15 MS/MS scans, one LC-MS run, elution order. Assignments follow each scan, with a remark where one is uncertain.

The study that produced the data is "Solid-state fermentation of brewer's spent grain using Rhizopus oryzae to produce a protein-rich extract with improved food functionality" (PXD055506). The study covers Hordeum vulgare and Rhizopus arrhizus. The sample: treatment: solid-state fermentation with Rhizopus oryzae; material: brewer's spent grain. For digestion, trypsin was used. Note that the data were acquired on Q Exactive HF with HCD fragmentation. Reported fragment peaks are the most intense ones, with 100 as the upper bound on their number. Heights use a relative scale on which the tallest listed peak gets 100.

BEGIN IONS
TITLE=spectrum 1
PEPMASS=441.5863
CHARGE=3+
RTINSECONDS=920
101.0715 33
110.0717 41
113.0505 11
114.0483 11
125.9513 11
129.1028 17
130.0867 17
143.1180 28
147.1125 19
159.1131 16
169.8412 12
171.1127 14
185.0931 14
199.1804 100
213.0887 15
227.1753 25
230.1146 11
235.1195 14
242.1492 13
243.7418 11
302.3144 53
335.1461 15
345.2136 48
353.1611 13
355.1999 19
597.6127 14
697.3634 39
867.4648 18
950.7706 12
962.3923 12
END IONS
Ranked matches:
- LLQTGISQHPTK, 90%
Chemical formula: C58H99N17O18 | Cleavages seen: 5 of 11 | Neutral mass: 1321.737 Da | Order not fixed by the main ion series: Q3-T4, G5-I6, S7-H9, P10-T11
Peak annotations: 147.11 is y(1), 345.21 is y(3), 697.36 is y(6), 867.46 is y(8), 227.18 is b(2), 129.10 is y(1)-H2O, 130.09 is y(1)-NH3, 199.18 is a(2), 143.12 is internal GI-CO, 171.11 is internal GI, 230.11 is internal QT, 235.12 is internal HP, 242.15 is internal LQ, 101.07 is imm(Q), 110.07 is imm(H)

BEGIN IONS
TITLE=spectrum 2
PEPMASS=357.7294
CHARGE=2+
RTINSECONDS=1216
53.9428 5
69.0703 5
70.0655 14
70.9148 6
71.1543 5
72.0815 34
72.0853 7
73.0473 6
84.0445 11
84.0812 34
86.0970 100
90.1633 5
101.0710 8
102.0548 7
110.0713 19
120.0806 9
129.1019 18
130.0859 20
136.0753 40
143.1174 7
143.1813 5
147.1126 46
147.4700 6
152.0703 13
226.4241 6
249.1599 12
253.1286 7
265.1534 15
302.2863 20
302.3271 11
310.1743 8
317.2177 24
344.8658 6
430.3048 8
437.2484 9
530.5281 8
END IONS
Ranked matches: unknown
Neutral mass: 713.444 Da

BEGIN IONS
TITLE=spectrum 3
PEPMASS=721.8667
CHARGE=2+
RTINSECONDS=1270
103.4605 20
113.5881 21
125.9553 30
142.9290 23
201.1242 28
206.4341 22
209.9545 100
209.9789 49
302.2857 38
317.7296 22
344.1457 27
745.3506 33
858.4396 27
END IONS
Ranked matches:
- VEDIQIEQNAQR, 90%
Chemical formula: C59H99N19O23 | Cleavages seen: 3 of 11 | Neutral mass: 1441.719 Da | Order not fixed by the main ion series: V1-D3, I4-Q5, E7-R12
Peak annotations: 745.35 is y(6), 858.44 is y(7), 344.15 is b(3), 201.12 is a(2)

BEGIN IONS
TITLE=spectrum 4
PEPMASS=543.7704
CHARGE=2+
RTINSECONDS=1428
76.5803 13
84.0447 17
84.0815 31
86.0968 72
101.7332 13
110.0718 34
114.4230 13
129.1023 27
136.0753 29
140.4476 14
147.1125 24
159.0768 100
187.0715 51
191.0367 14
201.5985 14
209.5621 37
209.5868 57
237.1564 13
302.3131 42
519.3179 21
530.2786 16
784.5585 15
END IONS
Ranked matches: unidentified
Neutral mass: 1085.526 Da

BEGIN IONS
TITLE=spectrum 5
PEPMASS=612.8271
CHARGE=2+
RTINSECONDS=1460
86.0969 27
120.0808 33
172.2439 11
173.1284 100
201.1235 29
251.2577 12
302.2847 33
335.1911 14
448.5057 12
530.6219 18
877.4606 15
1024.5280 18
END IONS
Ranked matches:
- TVFTAQEISTK, 80%
Neutral mass: 1223.640 Da
Peak annotations: 335.19 is y(3), 877.46 is y(8), 1024.53 is y(9), 201.12 is b(2), 173.13 is a(2), 86.10 is imm(L/I), 120.08 is imm(F)

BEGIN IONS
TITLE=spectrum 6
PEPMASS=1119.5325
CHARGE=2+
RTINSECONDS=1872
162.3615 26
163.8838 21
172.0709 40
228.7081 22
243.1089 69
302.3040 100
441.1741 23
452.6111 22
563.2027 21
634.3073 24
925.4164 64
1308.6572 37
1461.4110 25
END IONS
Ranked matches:
- GNALSETQEGNLVYQGDDVTK, 90%
Chemical formula: C93H148N26O38 | Cleavages seen: 5 of 20 | Neutral mass: 2237.050 Da | Order not fixed by the main ion series: G1-N2, L4-E9, G10-V13, Y14-Q15, G16-K21
Peak annotations: 634.31 is y(6), 925.42 is y(8), 1308.66 is y(12), 172.07 is b(2), 243.11 is b(3)

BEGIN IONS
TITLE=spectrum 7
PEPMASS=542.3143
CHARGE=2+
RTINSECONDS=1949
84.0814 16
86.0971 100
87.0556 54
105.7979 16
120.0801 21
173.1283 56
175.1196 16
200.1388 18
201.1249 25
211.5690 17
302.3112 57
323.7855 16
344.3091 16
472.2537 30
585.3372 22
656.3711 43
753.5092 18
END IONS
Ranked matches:
- SLNIALPEAR, 85%
Chemical formula: C47H82N14O15 | Cleavages seen: 5 of 9 | Neutral mass: 1082.614 Da | Order not fixed by the main ion series: S1-L2, N3-I4, P7-A9
Peak annotations: 175.12 is y(1), 472.25 is y(4), 585.34 is y(5), 656.37 is y(6), 201.12 is b(2), 173.13 is a(2), 86.10 is imm(L/I), 87.06 is imm(N)

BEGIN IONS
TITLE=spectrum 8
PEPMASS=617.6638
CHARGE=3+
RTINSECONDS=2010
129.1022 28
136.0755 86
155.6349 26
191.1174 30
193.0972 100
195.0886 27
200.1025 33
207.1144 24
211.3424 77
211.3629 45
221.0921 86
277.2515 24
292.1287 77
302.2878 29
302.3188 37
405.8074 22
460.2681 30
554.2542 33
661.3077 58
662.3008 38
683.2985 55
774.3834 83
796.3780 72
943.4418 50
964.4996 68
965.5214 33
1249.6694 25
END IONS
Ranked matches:
- GHLSHELIAGAASFEAIK, 85%
Chemical formula: C83H131N23O25 | Cleavages seen: 6 of 17 | Neutral mass: 1849.970 Da | Order not fixed by the main ion series: G1-H2, L3-E6, A9-F14, E15-A16, I17-K18
Peak annotations: 460.27 is y(4), 964.50 is y(10), 195.09 is b(2), 661.31 is b(6), 774.38 is b(7), 796.38 is b(16)^2, 129.10 is y(1)-H2O, 200.10 is internal AGA

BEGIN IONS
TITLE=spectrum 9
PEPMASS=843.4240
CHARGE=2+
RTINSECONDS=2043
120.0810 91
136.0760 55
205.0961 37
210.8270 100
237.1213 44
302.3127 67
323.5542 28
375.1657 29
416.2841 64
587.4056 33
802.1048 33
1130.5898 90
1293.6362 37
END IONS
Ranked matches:
- FGSTYGNTEVVDGIVK, 60%
Neutral mass: 1684.833 Da
Peak annotations: 416.28 is y(4), 1130.59 is y(11), 205.10 is b(2), 375.17 is b(4)-H2O, 120.08 is imm(F), 136.08 is imm(Y)

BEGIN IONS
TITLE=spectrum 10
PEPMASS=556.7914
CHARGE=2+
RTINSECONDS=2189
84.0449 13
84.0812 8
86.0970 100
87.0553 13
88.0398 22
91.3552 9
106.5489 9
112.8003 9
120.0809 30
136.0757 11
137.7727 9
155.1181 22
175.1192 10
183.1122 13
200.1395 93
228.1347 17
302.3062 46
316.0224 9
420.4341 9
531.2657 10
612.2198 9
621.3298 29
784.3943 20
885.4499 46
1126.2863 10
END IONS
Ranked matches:
- NITYGELFR, 80%
Neutral mass: 1111.568 Da
Peak annotations: 175.12 is y(1), 621.33 is y(5), 784.39 is y(6), 885.45 is y(7), 228.13 is b(2), 87.06 is a(1), 200.14 is a(2), 84.04 is imm(E-H2O), 86.10 is imm(L/I), 120.08 is imm(F), 136.08 is imm(Y)

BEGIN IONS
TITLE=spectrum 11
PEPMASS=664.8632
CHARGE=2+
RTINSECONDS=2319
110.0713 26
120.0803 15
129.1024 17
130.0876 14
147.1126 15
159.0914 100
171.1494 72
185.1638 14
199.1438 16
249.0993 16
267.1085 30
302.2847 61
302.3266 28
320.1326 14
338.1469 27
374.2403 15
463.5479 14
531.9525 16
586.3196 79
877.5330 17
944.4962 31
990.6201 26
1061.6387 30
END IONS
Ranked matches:
- VVWGTSIPDLNK, 80%
Neutral mass: 1327.712 Da
Peak annotations: 147.11 is y(1), 374.24 is y(3), 586.32 is y(5), 944.50 is y(9), 199.14 is b(2), 129.10 is y(1)-H2O, 130.09 is y(1)-NH3, 171.15 is a(2), 159.09 is imm(W)

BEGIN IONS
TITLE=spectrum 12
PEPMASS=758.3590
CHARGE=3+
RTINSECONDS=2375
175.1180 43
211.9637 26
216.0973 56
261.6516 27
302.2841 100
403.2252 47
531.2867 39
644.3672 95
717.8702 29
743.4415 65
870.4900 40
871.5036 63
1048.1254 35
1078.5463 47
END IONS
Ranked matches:
- SQAEISAYESEGDYVIQVER, 90%
Chemical formula: C97H149N25O38 | Cleavages seen: 7 of 19 | Neutral mass: 2272.055 Da | Order not fixed by the main ion series: S1-Q2, A3-E11, G12-Y14, V18-E19
Peak annotations: 175.12 is y(1), 403.23 is y(3), 531.29 is y(4), 644.37 is y(5), 743.44 is y(6), 1078.55 is y(9), 216.10 is b(2)

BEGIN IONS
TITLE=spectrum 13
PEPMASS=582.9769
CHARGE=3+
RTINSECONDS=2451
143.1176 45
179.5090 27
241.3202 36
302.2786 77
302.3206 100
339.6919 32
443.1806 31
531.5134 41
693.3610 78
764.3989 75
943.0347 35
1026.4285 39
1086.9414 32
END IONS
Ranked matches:
- NQEASIIGAVAGAQYVR, 40%
- NQEASILGAVAGAQYVR, 20%
Leucine and isoleucine cannot be told apart here.
Neutral mass: 1745.909 Da
Peak annotations (first sequence): 693.36 is y(6), 764.40 is y(7), 443.18 is b(4)

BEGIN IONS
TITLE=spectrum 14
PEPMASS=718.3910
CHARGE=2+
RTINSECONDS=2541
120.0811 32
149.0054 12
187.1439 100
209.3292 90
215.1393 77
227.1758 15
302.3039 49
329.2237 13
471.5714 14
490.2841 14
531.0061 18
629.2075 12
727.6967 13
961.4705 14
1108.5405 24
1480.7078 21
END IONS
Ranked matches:
- TLIFNEVETLEK, 80%
Neutral mass: 1434.767 Da
Peak annotations: 490.28 is y(4), 961.47 is y(8), 1108.54 is y(9), 215.14 is b(2), 187.14 is a(2), 227.18 is internal LI, 120.08 is imm(F)

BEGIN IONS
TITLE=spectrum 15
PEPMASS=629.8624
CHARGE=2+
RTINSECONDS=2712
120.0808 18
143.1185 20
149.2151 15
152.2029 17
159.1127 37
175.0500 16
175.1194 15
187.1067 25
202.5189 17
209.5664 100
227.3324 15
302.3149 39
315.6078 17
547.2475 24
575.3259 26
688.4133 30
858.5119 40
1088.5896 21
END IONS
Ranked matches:
- VATEGLLWLTR, 95%
Chemical formula: C58H95N15O16 | Cleavages seen: 5 of 10 | Neutral mass: 1257.710 Da | Order not fixed by the main ion series: V1-A2, T3-E4, G5-L6, W8-T10
Peak annotations: 175.12 is y(1), 575.33 is y(4), 688.41 is y(5), 858.51 is y(7), 1088.59 is y(9), 143.12 is a(2)